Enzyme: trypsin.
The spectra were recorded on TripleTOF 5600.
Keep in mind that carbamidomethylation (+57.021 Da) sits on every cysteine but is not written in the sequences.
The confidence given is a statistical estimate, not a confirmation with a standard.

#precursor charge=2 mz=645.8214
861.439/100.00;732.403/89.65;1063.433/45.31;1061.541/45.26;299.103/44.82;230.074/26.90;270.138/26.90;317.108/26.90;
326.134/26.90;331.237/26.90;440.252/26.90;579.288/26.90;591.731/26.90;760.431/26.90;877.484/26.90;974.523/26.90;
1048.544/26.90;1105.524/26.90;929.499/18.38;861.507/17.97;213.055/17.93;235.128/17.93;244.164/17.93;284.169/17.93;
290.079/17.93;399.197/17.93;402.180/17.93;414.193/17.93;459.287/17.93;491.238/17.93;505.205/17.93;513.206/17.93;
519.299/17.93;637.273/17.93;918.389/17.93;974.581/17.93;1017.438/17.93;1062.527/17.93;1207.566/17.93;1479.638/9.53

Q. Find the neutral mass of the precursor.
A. The expression (m/z − 1.00728) × 2 evaluates to 1289.628 Da.

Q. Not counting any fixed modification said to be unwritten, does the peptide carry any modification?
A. No, nothing to report.

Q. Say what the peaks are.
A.
459.287 y4
732.403 y6
861.439 y7
974.523 y8
230.074 b2
317.108 b3

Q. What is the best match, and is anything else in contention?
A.
  DNSLECIQAIK	very strong